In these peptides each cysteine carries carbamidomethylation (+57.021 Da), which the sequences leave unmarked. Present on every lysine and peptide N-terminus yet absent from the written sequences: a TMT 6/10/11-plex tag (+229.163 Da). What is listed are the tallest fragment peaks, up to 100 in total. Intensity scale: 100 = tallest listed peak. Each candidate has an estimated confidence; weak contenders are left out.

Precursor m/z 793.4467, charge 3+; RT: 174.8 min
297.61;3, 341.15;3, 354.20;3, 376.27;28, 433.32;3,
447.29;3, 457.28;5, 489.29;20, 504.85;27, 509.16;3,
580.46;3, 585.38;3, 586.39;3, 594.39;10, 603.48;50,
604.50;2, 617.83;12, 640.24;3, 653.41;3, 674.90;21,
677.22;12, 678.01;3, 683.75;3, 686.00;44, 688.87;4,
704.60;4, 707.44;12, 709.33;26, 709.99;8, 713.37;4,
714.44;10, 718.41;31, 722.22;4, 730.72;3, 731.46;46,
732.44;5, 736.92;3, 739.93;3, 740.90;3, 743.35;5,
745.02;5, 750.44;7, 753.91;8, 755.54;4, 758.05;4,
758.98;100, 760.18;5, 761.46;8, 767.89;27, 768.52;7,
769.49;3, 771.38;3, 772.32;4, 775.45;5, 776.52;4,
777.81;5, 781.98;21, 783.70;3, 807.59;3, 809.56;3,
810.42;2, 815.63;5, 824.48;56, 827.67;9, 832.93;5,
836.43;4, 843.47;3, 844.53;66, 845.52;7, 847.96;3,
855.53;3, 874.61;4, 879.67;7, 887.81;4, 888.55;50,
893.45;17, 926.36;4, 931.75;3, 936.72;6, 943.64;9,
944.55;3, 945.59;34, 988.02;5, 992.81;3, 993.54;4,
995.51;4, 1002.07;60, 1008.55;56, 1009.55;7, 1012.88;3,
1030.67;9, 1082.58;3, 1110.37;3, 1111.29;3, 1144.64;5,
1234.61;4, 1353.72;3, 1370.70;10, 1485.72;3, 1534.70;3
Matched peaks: 376.27 y1+ +K, 489.29 y2+ +L, 603.48 y3+ +N, 731.46 y4+ +Q, 844.53 y5+ +L, 943.64 y6+ +V, 1030.67 y7+ +S, 1144.64 y8+ +N, 1370.70 y10+ +PE, 686.00 y10++, 1485.72 y11+ +D, 743.35 y11++, 836.43 y12++ +W, 457.28 b2+ +NI, 594.39 b3+ +H, 707.44 b4+ +L, 354.20 b4++, 447.29 b5++ +W, 1008.55 b6+ +D, 504.85 b6++, 1234.61 b8+ +PE, 617.83 b8++, 674.90 b9++ +N, 718.41 b10++ +S, 1534.70 b11+ +V, 767.89 b11++, 824.48 b12++ +L, 888.55 b13++ +Q, 945.59 b14++ +N, 1002.07 b15++ +L, 585.38 y3-H2O+, 586.39 y3-NH3+, 714.44 y4-NH3+, 827.67 y12-H2O++, 709.33 b10-H2O++, 758.98 b11-H2O++, 893.45 b5+ or y13++, 604.50 y3+ M+1, 732.44 y4+ M+1, 845.52 y5+ M+1, 944.55 y6+ M+1, 1009.55 b6+ M+1
Leading candidate: NIHLWDPENSVLQNLK - 99%
Molecular formula: C102[13C]8H174N26[15N]2O30 | Error: +1.0 ppm | Explained intensity: 78% | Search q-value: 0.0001 | Organism: Homo sapiens

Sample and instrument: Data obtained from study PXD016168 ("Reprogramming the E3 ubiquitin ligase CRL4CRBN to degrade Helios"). The biological material was derived from Homo sapiens. Recorded for this sample: run type: fraction series; strain: Jurkat; material: cells; health: T-cell acute lymphoblastic leukemia cell line; time: 4 hours; tmt channels: vehicle (DMSO) x3, ALV1 1 µM, ALV2 1 µM; fraction: 6. The protein sample was treated with trypsin for digestion. Peptides were fragmented with CID and the spectra were recorded on Orbitrap Fusion Lumos. Low-resolution MS/MS; allow 0.5 m/z on fragment masses.